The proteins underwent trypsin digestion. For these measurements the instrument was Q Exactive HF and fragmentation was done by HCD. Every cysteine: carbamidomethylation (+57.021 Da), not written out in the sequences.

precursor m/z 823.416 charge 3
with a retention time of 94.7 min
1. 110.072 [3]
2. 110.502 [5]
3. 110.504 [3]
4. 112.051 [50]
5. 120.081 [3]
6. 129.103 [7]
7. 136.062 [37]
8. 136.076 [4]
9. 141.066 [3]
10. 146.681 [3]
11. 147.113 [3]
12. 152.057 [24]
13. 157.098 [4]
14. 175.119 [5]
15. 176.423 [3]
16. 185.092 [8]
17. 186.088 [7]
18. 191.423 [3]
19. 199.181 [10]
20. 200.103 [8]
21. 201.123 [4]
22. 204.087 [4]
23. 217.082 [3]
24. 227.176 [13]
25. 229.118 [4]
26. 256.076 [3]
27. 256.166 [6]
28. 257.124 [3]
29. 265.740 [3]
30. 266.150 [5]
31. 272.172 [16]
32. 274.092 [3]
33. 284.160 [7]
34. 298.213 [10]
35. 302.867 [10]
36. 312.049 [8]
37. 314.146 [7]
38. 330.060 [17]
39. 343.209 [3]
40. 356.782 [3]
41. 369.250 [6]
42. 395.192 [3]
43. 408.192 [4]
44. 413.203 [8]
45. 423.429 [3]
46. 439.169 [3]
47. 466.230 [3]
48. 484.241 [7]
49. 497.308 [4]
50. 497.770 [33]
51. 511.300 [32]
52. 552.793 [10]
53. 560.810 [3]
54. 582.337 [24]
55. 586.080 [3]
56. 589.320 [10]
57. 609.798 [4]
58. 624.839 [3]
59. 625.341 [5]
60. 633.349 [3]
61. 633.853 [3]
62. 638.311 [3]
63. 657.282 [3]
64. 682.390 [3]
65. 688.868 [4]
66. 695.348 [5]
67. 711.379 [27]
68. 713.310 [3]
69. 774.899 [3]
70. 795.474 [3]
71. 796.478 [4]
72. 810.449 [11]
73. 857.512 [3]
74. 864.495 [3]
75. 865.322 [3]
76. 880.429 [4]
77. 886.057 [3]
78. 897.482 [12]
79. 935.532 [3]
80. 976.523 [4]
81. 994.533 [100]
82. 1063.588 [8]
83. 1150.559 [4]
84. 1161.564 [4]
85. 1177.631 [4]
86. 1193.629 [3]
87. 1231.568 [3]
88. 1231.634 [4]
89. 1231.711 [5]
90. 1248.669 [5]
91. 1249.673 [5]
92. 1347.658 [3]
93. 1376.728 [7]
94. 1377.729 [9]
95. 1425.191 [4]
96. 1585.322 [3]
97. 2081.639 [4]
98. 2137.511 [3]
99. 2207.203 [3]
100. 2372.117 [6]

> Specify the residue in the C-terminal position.
R (arginine).

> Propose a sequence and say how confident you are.
  ILAAQGQLS(+79.97)AQGGAQPSVEAPAAPR (confidence 0.99)

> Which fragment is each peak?
y1 (175.119), y2 (272.172), y3 (343.209), y5 (511.300), y6 (582.337), y7 (711.379), y8 (810.449), y9 (897.482), y10 (994.533), y10++ (497.770), y12 (1193.629), b2 (227.176), b3 (298.213), b4 (369.250), b5 (497.308), b7 (682.390), b8 (795.474), b11 (1161.564), y10-H2O (976.523), y11-H2O++ (552.793), b9-H3PO4 (864.495), b10-H3PO4 (935.532), b11-H3PO4 (1063.588), b13-H3PO4 (1177.631), b14-H3PO4 (1248.669), b15-H3PO4 (1376.728), a2 (199.181), int PS-CO (157.098), int PS (185.092), int QG (186.088), int AQ (200.103), int VE-CO (201.123), int VE (229.118), int LAA (256.166), int AQG (257.124), int PSV-H2O (266.150), int PSV (284.160), int QGQ (314.146), int PSVE (413.203), int PSVEA (484.241), b14-H3PO4 iso1 (1249.673), b15-H3PO4 iso1 (1377.729)